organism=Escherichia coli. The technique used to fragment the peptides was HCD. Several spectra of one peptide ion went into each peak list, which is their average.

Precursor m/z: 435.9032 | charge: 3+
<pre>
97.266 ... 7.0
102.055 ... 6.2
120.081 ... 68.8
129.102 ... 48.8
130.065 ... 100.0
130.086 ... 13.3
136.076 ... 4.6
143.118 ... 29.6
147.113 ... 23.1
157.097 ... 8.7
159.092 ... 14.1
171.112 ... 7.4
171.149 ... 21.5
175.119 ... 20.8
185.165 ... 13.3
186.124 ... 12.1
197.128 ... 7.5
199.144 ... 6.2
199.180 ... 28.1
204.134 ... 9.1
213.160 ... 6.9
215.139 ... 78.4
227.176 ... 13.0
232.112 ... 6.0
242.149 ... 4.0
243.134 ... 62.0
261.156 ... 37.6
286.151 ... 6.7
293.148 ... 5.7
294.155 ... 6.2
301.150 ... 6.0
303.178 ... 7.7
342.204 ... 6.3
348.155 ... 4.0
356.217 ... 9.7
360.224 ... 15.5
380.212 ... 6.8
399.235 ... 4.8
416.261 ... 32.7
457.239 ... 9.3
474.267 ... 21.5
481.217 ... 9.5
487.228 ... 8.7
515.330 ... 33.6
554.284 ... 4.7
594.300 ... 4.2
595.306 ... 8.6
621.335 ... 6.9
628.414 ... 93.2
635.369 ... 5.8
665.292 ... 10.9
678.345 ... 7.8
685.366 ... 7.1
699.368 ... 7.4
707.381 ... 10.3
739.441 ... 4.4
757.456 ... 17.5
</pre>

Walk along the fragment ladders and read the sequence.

Neutral precursor mass: 1304.688 Da, from m/z 435.9032 at charge 3+.

The y-ion series, read from the C-terminus, with a start of 19.018 (water plus a proton):
y1 147.113: +128.095 = K
y2 204.134: +57.021 = G
y3 261.156: +57.022 = G
y4 360.224: +99.068 = V
y5 474.267: +114.043 = N
y6 621.335: +147.068 = F
Final y -> MH+: 684.36 = residues left unassigned

For the b series, read from the N-terminus and start from a proton (1.007):
b2 199.144: +198.137 = a mass that would fit V + V
b? 685.366: +486.222 = residues left unassigned

So far the sequence reads [gap 198.137][gap 486.222]FNVGGK, with masses in place of the unread parts.

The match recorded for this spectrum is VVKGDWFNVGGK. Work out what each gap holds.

198.137 Da is VV, whose residues add up to 198.137.
486.222 Da is KGDW, whose residues add up to 486.223.
Peptide mass: 1304.688 Da (calculated).

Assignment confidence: 99%
Interpreted peaks:
y1: 147.113
y2: 204.134
y3: 261.156
y4: 360.224
y5: 474.267
y6: 621.335
y10++: 554.284
b2: 199.144
b6: 685.366
y1-H2O: 129.102
y1-NH3: 130.086
y2-H2O: 186.124
y5-NH3: 457.239
y11-NH3++: 595.306
a2: 171.149
int(KGD): 301.150
int(KGDW): 487.228
imm. F: 120.081
imm. W: 159.092